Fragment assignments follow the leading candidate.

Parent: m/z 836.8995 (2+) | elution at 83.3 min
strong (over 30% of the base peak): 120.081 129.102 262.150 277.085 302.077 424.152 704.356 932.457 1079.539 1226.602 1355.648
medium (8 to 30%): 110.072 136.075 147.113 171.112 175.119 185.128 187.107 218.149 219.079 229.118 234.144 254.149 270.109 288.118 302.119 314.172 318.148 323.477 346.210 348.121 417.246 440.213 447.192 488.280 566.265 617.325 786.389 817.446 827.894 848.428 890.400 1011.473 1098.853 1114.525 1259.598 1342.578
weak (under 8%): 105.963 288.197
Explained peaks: 147.113 y1 +K, 218.149 y2 +A, 346.210 y3 +Q, 417.246 y4 +A, 488.280 y5 +A, 617.325 y6 +E, 704.356 y7 +S, 817.446 y8 +L, 932.457 y9 +D, 1079.539 y10 +F, 1226.602 y11 +F, 1355.648 y12 +E, 187.107 b2 +VS, 318.148 b3 +M, 447.192 b4 +E, 129.102 y1-H2O, 827.894 p-H2O++, 219.079 int. SM, 229.118 int. DL, 270.109 int. SEA-H2O, 288.118 int. SEA, 348.121 int. SME, 120.081 immonium F
Likeliest peptide: VSMEFFDLSEAAQAK
ID confidence: 75%
Runners-up: VAM[+15.9949]EFFDLSEAAQAK, probability 10%
Another sequence also explains some of the peaks.

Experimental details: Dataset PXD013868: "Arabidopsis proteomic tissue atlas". The specimen is from Arabidopsis thaliana. Sample conditions: strain: Columbia-0; genotype: wild type. Proteins were subjected to digestion with trypsin. The mass spectrometer used was Q Exactive HF, with HCD as the fragmentation method.